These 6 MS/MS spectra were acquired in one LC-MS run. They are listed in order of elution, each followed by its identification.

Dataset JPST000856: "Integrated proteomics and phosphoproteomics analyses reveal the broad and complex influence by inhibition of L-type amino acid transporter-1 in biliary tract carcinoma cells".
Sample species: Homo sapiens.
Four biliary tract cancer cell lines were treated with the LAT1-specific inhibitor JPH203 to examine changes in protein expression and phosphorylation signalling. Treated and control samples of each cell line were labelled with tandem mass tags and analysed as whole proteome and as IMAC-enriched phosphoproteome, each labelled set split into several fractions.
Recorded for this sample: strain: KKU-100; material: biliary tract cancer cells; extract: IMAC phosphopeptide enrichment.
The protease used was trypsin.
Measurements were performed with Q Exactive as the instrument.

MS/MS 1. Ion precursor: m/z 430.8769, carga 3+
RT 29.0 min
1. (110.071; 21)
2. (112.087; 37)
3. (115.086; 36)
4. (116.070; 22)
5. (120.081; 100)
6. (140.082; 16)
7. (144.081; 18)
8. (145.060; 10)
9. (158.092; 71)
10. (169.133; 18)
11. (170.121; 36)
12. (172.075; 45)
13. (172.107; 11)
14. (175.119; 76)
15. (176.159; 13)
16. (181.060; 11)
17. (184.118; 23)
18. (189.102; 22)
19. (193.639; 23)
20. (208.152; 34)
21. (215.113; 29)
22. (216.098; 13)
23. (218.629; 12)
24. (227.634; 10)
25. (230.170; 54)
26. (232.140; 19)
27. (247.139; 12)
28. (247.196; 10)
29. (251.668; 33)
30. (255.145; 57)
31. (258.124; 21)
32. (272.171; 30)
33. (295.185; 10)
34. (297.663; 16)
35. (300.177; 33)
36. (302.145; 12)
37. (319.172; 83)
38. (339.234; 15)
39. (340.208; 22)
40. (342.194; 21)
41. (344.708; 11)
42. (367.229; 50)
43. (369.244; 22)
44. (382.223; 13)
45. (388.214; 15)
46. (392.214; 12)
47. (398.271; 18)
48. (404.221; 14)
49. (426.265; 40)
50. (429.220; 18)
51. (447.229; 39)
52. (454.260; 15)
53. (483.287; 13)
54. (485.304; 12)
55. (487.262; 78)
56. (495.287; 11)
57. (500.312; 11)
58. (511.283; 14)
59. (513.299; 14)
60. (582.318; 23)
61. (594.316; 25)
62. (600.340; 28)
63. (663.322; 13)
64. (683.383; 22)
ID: (tmt)-RGSS(ph)FQSGR [95%]
Error: +0.6 ppm; Matched intensity: 39%; Source protein: Exocyst complex component 2 (EXOC2, Q96KP1); Species: Homo sapiens
Peak annotations: 120.081: Imm-F | 319.172: y3 | 175.119: y1 | 158.092: y1-NH3 | 230.170: whole tag | 426.265: b2-NH3 | 447.229: y4 | 112.087: Imm-R-NH3 | 300.177: b4-H3PO4²⁺ | 215.113: y2-NH3 | 193.639: b1²⁺ | 232.140: y2 | 429.220: y4-H2O | 513.299: b3-NH3 | 663.322: y6-H3PO4 | 302.145: y3-NH3

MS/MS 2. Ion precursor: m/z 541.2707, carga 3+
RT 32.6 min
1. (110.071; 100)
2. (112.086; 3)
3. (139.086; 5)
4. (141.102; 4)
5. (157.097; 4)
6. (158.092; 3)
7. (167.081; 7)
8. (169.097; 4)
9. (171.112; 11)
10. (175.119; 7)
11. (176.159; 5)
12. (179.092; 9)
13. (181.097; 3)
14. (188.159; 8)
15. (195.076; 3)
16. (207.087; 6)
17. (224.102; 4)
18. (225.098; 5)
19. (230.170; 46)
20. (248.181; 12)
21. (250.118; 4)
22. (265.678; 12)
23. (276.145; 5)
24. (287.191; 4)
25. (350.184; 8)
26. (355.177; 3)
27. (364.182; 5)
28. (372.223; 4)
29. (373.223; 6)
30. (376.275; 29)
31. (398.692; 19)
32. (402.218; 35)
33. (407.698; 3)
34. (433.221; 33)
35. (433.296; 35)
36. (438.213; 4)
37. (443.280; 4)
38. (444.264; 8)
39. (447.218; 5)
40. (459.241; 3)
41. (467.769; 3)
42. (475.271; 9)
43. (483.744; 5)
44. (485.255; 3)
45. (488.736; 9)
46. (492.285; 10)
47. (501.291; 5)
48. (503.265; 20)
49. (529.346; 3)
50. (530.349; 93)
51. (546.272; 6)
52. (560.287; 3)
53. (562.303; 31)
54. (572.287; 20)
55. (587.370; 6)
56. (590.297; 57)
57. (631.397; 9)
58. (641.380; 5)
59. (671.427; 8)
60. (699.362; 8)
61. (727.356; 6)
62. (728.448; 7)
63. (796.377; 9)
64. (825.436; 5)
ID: (tmt)-GDTSHS(ph)PTPGK(tmt) [99%]
Error: -0.7 ppm; Matched intensity: 71%; Source protein: CTTNBP2 N-terminal-like protein (CTTNBP2NL, Q9P2B4); Species: Homo sapiens
Peak annotations: 110.071: Imm-H | 530.349: y3 | 590.297: b4 | 230.170: whole tag | 433.296: y2 | 402.218: b2 | 562.303: a4 | 376.275: y1 | 503.265: b3 | 572.287: b4-H2O | 398.692: b6-H3PO4²⁺ | 265.678: y3²⁺ | 475.271: a3 | 796.377: b6-H3PO4 | 631.397: y4 | 699.362: a5 | 728.448: y5 | 727.356: b5 | 207.087: internal SH-H2O | 546.272: b9-H3PO4²⁺ | 447.218: b7-H3PO4²⁺ | 225.098: internal SH | 364.182: b5²⁺ | 287.191: b1 | 485.255: b3-H2O | 355.177: b5-H2O²⁺ | 467.769: y7-H3PO4²⁺

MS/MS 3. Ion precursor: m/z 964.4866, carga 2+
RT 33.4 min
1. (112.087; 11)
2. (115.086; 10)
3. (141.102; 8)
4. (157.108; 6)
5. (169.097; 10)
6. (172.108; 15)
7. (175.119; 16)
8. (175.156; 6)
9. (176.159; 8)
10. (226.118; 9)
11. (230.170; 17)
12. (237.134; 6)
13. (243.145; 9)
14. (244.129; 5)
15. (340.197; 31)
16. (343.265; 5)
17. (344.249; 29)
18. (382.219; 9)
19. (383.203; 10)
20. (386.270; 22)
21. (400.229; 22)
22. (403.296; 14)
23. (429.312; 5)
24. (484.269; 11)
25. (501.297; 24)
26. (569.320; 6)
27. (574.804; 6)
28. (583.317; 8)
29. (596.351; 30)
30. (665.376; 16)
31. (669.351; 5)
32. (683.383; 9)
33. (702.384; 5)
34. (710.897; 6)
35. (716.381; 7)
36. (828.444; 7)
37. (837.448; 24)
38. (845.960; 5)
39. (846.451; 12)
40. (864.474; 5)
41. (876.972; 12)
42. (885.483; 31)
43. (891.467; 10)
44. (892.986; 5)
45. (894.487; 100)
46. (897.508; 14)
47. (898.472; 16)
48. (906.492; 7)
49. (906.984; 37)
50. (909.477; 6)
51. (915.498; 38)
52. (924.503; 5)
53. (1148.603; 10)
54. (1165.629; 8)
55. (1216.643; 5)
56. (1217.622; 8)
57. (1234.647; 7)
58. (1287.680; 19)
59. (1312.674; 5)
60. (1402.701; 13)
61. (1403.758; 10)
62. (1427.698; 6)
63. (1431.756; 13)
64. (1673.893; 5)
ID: (tmt)-RDAGGPRPES(ph)PVPAGR [90%]
Error: -2.2 ppm; Matched intensity: 35%; Source protein: Phosphatidylserine synthase 2 (PTDSS2, Q9BVG9); Species: Homo sapiens
Peak annotations: 915.498: prec-H3PO4²⁺ | 596.351: y6 | 501.297: b2 | 400.229: y4 | 386.270: b1 | 230.170: whole tag | 175.119: y1 | 665.376: y7-H3PO4 | 484.269: b2-NH3 | 112.087: Imm-R-NH3 | 891.467: y9-H3PO4 | 383.203: y4-NH3 | 1148.603: b9-NH3 | 382.219: y4-H2O | 226.118: internal PAG | 1165.629: b9 | 583.317: b9²⁺ | 828.444: b15-H3PO4²⁺ | 1234.647: b10-H3PO4 | 157.108: y1-H2O | 574.804: b9-NH3²⁺ | 669.351: b5-NH3

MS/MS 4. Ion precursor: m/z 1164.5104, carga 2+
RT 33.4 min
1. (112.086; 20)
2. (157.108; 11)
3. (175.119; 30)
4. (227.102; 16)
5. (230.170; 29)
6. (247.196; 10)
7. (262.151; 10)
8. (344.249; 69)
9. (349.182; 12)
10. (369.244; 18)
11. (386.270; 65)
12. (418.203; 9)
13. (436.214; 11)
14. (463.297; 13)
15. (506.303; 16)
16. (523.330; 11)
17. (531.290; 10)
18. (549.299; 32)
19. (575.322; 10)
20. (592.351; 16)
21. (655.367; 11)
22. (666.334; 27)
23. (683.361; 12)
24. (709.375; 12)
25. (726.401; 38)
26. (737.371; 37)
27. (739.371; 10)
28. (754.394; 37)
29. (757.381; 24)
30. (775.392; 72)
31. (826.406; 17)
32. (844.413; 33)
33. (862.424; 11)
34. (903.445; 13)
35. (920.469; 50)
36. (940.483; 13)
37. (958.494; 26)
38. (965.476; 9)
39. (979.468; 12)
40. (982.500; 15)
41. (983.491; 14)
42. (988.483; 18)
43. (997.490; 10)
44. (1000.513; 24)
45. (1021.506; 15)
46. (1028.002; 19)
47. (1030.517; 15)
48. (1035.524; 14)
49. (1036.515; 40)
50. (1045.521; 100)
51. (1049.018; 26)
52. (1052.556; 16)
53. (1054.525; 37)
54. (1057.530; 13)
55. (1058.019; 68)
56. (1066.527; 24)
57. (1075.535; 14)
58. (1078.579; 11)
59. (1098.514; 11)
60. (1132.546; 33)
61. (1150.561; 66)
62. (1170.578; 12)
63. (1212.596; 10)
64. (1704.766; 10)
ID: (tmt)-RHC(cam)APS(ph)PDRS(ph)PELSSSR [99%]
Error: -0.8 ppm; Matched intensity: 45%; Source protein: RNA-binding protein 15 (RBM15, Q96T37); Species: Homo sapiens
Peak annotations: 775.392: y7 | 386.270: b1 | 920.469: b6-H3PO4 | 726.401: a4 | 737.371: b4-NH3 | 754.394: b4 | 1132.546: b8-H3PO4 | 844.413: y8-H3PO4 | 549.299: y5 | 175.119: y1 | 230.170: whole tag | 666.334: b3-NH3 | 1000.513: y9-H3PO4 | 757.381: y7-H2O | 112.086: Imm-R-NH3 | 506.303: b2-NH3 | 349.182: y3 | 683.361: b3 | 157.108: y1-H2O | 523.330: b2 | 436.214: y4 | 655.367: a3 | 262.151: y2 | 1212.596: y11-H3PO4 | 531.290: y5-H2O | 418.203: y4-H2O

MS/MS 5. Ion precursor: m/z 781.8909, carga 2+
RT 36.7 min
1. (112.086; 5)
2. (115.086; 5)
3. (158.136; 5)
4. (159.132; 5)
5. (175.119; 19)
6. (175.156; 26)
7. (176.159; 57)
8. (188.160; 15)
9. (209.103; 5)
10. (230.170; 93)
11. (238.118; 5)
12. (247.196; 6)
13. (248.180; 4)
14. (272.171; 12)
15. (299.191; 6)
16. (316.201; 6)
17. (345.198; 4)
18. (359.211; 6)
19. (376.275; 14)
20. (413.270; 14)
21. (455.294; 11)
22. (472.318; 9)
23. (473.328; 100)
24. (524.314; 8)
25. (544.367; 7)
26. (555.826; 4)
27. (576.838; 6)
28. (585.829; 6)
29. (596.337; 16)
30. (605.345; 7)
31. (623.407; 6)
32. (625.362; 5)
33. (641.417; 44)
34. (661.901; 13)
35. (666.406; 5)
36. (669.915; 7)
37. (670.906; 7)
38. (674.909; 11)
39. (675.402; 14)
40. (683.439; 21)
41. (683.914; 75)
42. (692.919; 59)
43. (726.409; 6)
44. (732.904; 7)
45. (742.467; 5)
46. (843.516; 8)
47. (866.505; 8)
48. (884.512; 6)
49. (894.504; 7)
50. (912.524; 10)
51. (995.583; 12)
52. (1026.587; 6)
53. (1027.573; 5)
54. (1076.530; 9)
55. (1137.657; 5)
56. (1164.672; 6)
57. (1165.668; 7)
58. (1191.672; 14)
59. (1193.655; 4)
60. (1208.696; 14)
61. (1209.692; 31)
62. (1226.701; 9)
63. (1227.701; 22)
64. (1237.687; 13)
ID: (tmt)-S(ph)RS(ph)TTPAPK(tmt) [85%] / (tmt)-S(ph)RST(ph)TPAPK(tmt) [10%]
Error: +0.0 ppm; Matched intensity: 31%; Source protein: Serine/arginine repetitive matrix protein 2 (SRRM2, Q9UQ35); Species: Homo sapiens
Peak annotations for the first candidate: 473.328: y2 | 230.170: whole tag | 641.417: y4 | 376.275: y1 | 455.294: b2-H3PO4 | 843.516: y6 | 732.904: prec-H3PO4²⁺ | 544.367: y3 | 623.407: y4-H2O | 112.086: Imm-R-NH3 | 742.467: y5

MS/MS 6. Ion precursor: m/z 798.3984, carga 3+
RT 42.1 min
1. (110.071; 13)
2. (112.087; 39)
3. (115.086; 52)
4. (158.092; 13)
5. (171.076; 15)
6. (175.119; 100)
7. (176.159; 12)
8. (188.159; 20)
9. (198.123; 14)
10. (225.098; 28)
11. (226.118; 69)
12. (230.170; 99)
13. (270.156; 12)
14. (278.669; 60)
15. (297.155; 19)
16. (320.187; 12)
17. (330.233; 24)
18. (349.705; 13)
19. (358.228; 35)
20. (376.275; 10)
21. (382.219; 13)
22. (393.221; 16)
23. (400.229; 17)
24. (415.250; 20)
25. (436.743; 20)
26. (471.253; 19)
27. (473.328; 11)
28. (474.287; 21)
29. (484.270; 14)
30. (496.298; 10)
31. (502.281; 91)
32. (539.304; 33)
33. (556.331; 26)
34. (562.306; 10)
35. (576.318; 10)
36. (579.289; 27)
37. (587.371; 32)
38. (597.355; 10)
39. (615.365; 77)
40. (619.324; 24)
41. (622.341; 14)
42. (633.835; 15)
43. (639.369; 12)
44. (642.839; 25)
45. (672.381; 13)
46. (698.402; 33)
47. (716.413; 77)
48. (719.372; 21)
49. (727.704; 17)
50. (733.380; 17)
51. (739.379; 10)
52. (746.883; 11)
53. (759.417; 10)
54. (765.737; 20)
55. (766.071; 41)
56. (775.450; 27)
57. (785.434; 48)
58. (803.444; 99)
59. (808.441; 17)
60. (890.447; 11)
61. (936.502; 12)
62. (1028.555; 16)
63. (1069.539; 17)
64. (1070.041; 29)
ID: (tmt)-QGSITSPQANEQSVT(ph)PQRR [98%]
Error: +1.4 ppm; Matched intensity: 69%; Source protein: Serine/arginine repetitive matrix protein 2 (SRRM2, Q9UQ35); Species: Homo sapiens
Peak annotations: 175.119: y1 | 230.170: whole tag | 803.444: b6 | 502.281: b3 | 716.413: b5 | 615.365: b4 | 226.118: internal PQ | 278.669: y4²⁺ | 785.434: b6-H2O | 766.071: prec-H3PO4³⁺ isotope | 112.087: Imm-R-NH3 | 358.228: b1 | 539.304: y4-NH3 | 698.402: b5-H2O | 587.371: a4 | 775.450: a6 | 556.331: y4 | 330.233: a1 | 474.287: a3 | 415.250: b2 | 765.737: prec-H3PO4³⁺ | 297.155: internal PQA | 1028.555: b8 | 484.270: b3-H2O | 198.123: internal PQ-CO | 158.092: y1-NH3 | 382.219: internal PQR | 639.369: y5-H3PO4 | 270.156: y4-NH3²⁺ | 320.187: y5-H3PO4²⁺ | 746.883: y13-H3PO4²⁺ | 597.355: b4-H2O